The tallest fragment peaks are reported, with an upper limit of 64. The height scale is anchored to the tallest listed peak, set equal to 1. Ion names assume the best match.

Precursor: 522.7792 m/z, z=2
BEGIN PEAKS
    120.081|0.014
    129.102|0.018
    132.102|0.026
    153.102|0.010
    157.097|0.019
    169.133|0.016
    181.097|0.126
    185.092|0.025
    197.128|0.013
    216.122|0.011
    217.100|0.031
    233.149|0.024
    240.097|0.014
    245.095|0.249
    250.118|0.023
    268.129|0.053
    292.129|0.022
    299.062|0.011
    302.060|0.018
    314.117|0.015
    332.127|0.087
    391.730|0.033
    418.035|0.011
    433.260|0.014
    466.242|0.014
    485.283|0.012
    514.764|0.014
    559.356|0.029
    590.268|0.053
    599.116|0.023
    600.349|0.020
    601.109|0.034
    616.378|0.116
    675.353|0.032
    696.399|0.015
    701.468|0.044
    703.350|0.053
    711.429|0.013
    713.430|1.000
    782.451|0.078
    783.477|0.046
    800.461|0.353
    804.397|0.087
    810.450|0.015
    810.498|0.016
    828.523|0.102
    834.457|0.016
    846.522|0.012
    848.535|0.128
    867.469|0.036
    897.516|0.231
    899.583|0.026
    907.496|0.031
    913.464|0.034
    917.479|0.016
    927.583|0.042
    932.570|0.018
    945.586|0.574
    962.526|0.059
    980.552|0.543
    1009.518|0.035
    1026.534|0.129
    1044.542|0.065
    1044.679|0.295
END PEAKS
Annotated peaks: 132.102 = y1 +L, 233.149 = y2 +T, 559.356 = y5 +GRI, 616.378 = y6 +G, 713.430 = y7 +P, 800.461 = y8 +S, 897.516 = y9 +P, 245.095 = b2 +M[Oxidation]P, 332.127 = b3 +S, 696.399 = y7-17, 782.451 = y8-18, 391.730 = y8-18^2, 181.097 = b2-64, 268.129 = b3-64, 314.117 = b3-18, 217.100 = a2, 157.097 = internal PS-28, 185.092 = internal PS
Assignment: M[Oxidation]PSPGGRITL
Match confidence: 0.99
Modified residues: oxidation on M1
Explained intensity: 47%
Bonds covered: 7 of 9
Protein match: M-phase phosphoprotein 9 (MPHOSPH9, Q99550)
Location: 1135-1144
Taxon: Homo sapiens
Precursor neutral mass: 1043.544 Da
Residues the ladder does not order: G6-I8
Likely co-fragmented peptide: VPFKRLSVV [z=2] - 197.128 = b2, 701.468 = y6, 848.535 = y7, 927.583 = b8, 945.586 = y8

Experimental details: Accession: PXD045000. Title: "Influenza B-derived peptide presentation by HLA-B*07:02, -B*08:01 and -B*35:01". Source species: Homo sapiens. Sample details: strain: C1R.B*07:02; material: B-lymphoblastoid cells; genotype: transfected with HLA-B*07:02; treatment: uninfected; extract: HLA class I peptides immunopurified with W6/32 antibody; fraction: pool 8. Sample preparation did not include digestion with a protease. Note that the instrument was Q Exactive.